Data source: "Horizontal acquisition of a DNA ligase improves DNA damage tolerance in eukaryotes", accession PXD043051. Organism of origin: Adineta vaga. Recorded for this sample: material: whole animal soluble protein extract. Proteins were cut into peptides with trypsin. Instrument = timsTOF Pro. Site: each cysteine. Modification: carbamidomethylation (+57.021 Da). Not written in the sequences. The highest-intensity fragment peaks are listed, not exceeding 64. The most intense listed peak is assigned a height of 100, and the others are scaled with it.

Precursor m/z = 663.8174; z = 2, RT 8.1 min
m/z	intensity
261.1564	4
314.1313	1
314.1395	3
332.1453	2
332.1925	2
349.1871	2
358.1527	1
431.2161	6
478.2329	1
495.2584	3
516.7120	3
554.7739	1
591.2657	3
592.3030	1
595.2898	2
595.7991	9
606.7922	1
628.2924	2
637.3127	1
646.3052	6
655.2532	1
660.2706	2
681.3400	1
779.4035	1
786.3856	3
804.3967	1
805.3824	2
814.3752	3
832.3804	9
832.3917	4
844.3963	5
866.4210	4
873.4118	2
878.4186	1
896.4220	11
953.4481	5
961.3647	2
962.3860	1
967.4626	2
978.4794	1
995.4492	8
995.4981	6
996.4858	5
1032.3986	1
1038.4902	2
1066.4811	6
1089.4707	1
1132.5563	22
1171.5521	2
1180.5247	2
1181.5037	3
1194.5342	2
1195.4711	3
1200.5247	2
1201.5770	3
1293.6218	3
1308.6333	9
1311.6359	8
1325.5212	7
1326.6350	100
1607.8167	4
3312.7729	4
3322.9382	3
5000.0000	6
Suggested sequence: HGHVGGTWYANK
Conf.: 99%
Modifications: none
Formula: C60H83N19O16
Precursor mass error: -4.7 ppm
Matched intensity: 62%
Bond coverage: 9 of 11
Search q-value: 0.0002
What each peak is: y2 at 261.1564, b3-H2O at 314.1395, b3 at 332.1453, y3 at 332.1925, b4 at 431.2161, y4-NH3 at 478.2329, y4 at 495.2584, y11++ at 595.2898, b7-H2O at 628.2924, b7 at 646.3052, y5 at 681.3400, b8-H2O at 814.3752, b8 at 832.3804, y8-H2O at 878.4186, y8 at 896.4220, y9-NH3 at 978.4794, b9 at 995.4492, y9 at 995.4981, a10 at 1038.4902, b10 at 1066.4811, y10 at 1132.5563, y11-H2O at 1171.5521, b11 at 1180.5247, p at 1326.6350